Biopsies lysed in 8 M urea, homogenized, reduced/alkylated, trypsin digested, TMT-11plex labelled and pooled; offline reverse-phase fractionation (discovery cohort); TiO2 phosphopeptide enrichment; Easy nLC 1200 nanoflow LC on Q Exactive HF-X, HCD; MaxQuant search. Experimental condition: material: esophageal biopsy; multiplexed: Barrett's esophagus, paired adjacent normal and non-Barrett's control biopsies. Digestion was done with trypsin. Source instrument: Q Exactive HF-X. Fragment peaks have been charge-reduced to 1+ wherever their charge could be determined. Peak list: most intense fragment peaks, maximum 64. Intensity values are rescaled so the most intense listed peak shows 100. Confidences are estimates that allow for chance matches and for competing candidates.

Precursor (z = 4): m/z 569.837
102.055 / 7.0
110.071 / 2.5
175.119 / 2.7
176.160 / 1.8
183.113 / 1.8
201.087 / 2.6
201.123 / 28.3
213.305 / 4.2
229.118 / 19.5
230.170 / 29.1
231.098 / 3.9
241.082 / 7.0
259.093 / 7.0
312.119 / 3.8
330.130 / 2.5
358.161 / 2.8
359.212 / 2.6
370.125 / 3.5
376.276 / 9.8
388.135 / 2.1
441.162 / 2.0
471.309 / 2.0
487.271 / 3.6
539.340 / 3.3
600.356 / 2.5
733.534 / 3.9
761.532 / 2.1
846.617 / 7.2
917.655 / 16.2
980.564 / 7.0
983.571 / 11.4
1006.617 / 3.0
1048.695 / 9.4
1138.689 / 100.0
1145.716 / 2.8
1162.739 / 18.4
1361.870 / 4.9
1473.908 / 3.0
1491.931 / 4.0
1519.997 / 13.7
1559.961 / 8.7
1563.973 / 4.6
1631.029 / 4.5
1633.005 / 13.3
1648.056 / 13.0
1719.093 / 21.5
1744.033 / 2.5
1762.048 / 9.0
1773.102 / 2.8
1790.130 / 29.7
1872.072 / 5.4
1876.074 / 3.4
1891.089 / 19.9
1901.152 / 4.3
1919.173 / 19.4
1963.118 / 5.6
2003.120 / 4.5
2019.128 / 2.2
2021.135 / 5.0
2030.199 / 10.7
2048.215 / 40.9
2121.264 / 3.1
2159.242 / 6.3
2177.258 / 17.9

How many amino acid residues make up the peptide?
14 residues in total.

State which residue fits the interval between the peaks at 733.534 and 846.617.
Measured gap 113.083 versus residue mass 113.084: a match to leucine or isoleucine (L/I).

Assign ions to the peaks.
y1 +K(+229.16) at 376.276, y2 +K(+229.16) at 733.534, y3 +L at 846.617, y4 +A at 917.655, y5 +M at 1048.695, y6 +N at 1162.739, y7 +K(+229.16) at 1519.997, y8 +Q at 1648.056, y9 +A at 1719.093, y10 +A at 1790.130, y11 +E at 1919.173, y12 +E at 2048.215, y13 +E at 2177.258, b2 +VE at 229.118, b3 +E at 358.161, y6-NH3 at 1145.716, y8-NH3 at 1631.029, y10-NH3 at 1773.102, y11-H2O at 1901.152, y12-H2O at 2030.199, y13-H2O at 2159.242, a2 at 201.123, int EA at 201.087, int EE-CO at 231.098, int EE-H2O at 241.082, int EE at 259.093, int EEA-H2O at 312.119, int EEA at 330.130, int EEE-H2O at 370.125, int EEE at 388.135, imm E at 102.055, intact tag at 230.170

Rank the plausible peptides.
- VEEEAAQK(+229.16)NMALK(+229.16)K(+229.16) - confident

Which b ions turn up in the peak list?
b2 and b3.

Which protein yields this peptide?
Myosin-9 (MYH9, P35579), residues 1092 to 1105.

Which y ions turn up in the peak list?
y1, y2, y3, y4, y5, y6, y7, y8, y9, y10, y11, y12 and y13.

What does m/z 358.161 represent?
The ion at m/z 358.161 is b3, corresponding to the first 3 residues (VEE), charge 1+.